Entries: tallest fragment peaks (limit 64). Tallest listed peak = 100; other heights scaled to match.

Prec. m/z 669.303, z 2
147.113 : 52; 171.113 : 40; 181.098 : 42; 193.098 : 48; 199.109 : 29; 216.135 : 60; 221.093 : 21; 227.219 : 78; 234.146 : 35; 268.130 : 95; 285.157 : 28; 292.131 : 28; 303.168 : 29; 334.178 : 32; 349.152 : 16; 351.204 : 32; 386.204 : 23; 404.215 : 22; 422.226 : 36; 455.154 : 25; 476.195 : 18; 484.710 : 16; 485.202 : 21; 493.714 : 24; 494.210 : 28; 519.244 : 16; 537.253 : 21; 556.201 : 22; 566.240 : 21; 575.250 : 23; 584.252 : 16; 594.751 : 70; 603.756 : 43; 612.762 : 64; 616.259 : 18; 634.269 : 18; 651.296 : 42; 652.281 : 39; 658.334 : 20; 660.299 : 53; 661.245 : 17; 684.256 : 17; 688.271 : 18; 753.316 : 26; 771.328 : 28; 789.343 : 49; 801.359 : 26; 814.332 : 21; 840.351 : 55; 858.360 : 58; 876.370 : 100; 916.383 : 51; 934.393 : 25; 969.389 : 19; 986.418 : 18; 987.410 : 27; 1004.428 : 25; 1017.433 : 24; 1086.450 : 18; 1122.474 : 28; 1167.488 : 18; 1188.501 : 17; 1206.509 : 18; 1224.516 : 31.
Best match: IGYQSHDDTSSK - 99%
Modifications: none
Monoisotopic mass: 1336.5895 Da
Backbone bonds with an ion: 11 of 11
Source protein: Eukaryotic translation initiation factor 4E family member 1c isoform X1 (eif4e1c, A0AC58H109)
Precursor neutral mass: 1336.591 Da
Residues the ladder does not order: none
Fragment matches: 876.370 -> y8; 612.762 -> y11^2; 216.135 -> y2-H2O; 858.360 -> y8-H2O; 660.299 -> prec-H2O^2; 147.113 -> y1; 916.383 -> b8; 789.343 -> y7; 193.098 -> internal GY-CO; 603.756 -> y11-H2O^2; 171.113 -> b2; 652.281 -> y6; 422.226 -> y4; 234.146 -> y2; 334.178 -> b3; 1224.516 -> y11; 303.168 -> y3-H2O; 494.210 -> y9-NH3^2; 771.328 -> y7-H2O; 292.131 -> internal YQ; 987.410 -> y9-NH3; 801.359 -> b7; 455.154 -> internal SHDD; 1004.428 -> y9; 1017.433 -> b9; 493.714 -> y9-H2O^2; 575.250 -> y10-H2O^2; 404.215 -> y4-H2O; 537.253 -> y5; 221.093 -> internal GY; 1206.509 -> y11-H2O; 1086.450 -> b10-H2O; 1167.488 -> y10; 634.269 -> y6-H2O; 986.418 -> y9-H2O; 349.152 -> internal GYQ; 584.252 -> y10^2; 519.244 -> y5-H2O

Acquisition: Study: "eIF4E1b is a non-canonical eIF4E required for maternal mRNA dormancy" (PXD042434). Species: Danio rerio. The study asks how the germline-specific cap-binding protein eIF4E1b stores and represses maternal mRNAs in zebrafish. Interaction partners were identified by anti-GFP immunoprecipitation with mass spectrometry from oocytes and embryos expressing GFP-tagged eIF4E1b or eIF4E1c, with wild-type lysates as bead controls. TMT proteomics of embryo stages and proteomics of mutant gonads were also performed. The peptides result from digestion with trypsin. The technique used to fragment the peptides was HCD.